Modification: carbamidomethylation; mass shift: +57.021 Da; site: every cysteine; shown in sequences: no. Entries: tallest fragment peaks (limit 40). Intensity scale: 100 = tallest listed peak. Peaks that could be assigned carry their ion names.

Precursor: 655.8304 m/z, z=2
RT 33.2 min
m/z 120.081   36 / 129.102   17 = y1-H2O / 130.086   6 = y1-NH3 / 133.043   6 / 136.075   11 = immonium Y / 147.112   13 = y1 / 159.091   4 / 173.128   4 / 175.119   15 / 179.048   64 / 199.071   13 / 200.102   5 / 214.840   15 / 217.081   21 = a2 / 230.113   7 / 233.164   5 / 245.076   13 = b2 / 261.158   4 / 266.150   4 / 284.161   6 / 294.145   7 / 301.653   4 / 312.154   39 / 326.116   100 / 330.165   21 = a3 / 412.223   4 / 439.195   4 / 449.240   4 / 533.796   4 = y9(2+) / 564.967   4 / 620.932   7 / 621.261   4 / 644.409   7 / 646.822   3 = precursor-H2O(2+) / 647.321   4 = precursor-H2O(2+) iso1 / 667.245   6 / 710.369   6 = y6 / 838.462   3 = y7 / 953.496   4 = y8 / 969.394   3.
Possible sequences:
#1 DELDKYSEALK (prob. 85%)
#2 something unlisted (prob. 15%)
PTMs: none; Elemental formula: C57H91N13O22; Calculated monoisotopic mass: 1309.6402 Da; Mass error: +4.6 ppm; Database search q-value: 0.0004; Observed mass: 1309.646 Da; Termini: one end was not made by the enzyme; Residues the ladder does not order: D1-E2, Y6-L10

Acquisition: The sample was obtained from Mus musculus. Sample conditions: material: prostate tissue small extracellular vesicles; extract: ultracentrifugation with iodixanol density cushion. Protein cleavage by trypsin. MS instrument: Q Exactive HF | fragmentation: HCD.